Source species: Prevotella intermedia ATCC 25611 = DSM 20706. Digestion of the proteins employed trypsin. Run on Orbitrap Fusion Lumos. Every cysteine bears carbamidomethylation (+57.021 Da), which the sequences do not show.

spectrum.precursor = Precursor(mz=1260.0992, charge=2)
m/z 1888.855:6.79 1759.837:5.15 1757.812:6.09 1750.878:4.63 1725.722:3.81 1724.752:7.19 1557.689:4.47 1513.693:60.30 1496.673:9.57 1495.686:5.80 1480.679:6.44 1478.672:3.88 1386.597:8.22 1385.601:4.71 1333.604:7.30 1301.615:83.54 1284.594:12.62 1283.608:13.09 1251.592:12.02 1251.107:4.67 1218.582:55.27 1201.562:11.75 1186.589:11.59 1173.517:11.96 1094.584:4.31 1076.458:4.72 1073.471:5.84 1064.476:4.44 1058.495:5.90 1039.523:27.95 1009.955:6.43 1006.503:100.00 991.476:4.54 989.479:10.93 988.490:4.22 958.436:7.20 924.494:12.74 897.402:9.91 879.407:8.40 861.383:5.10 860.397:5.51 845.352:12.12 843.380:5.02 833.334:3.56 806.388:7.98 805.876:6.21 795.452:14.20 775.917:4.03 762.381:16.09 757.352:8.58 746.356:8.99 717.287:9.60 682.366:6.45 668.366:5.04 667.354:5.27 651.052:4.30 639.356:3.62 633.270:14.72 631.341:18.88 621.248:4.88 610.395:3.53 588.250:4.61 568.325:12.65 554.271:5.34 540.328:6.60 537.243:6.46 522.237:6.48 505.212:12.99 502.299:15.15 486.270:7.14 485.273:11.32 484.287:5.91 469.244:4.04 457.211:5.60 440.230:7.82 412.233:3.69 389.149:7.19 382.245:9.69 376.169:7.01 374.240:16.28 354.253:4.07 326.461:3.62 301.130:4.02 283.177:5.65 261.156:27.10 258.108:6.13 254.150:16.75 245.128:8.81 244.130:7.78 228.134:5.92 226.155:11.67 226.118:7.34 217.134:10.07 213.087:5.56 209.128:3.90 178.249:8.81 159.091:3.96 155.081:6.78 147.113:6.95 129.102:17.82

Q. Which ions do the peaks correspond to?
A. 147.11 is y1 +K | 261.16 is y2 +N | 374.24 is y3 +L | 502.30 is y4 +Q | 631.34 is y5 +E | 762.38 is y6 +M | 1006.50 is y8 +PF | 1218.58 is y10 +PD | 1333.60 is y11 +D | 1480.68 is y12 +F | 1724.75 is y14 +ED | 226.16 is b2 +KP | 283.18 is b3 +G | 382.25 is b4 +V | 568.33 is b5 +W | 682.37 is b6 +N | 795.45 is b7 +L | 924.49 is b8 +E | 1039.52 is b9 +D | 1186.59 is b10 +F | 1301.62 is b11 +D | 1513.69 is b13 +PD | 757.35 is b13++ | 805.88 is b14++ +P | 1757.81 is b15 +F | 879.41 is b15++ | 1888.86 is b16 +M | 129.10 is y1-H2O | 244.13 is y2-NH3 | 484.29 is y4-H2O | 485.27 is y4-NH3 | 988.49 is y8-H2O | 989.48 is y8-NH3 | 1201.56 is y10-NH3 | 209.13 is b2-NH3 | 1283.61 is b11-H2O | 1284.59 is b11-NH3 | 1495.69 is b13-H2O | 1496.67 is b13-NH3 | 1064.48 is b18-H2O++ | 540.33 is a5 | 1251.59 is p-NH3++ | 155.08 is internal-PG | 213.09 is internal-DP | 217.13 is internal-PF-CO | 228.13 is internal-NL | 245.13 is internal-PF | 254.15 is internal-PGV | 258.11 is internal-EQ | 301.13 is internal-WN | 376.17 is internal-PFM | 389.15 is internal-MEQ | 440.23 is internal-PGVW | 457.21 is internal-PDPF | 505.21 is internal-PFME | 554.27 is internal-PGVWN | 588.25 is internal-PDPFM | 633.27 is internal-PFMEQ | 667.35 is internal-PGVWNL | 717.29 is internal-PDPFME | 746.36 is internal-PFMEQL | 159.09 is imm(W)

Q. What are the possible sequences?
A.
1. KPGVWNLEDFDPDPFMEQLNK [0.99]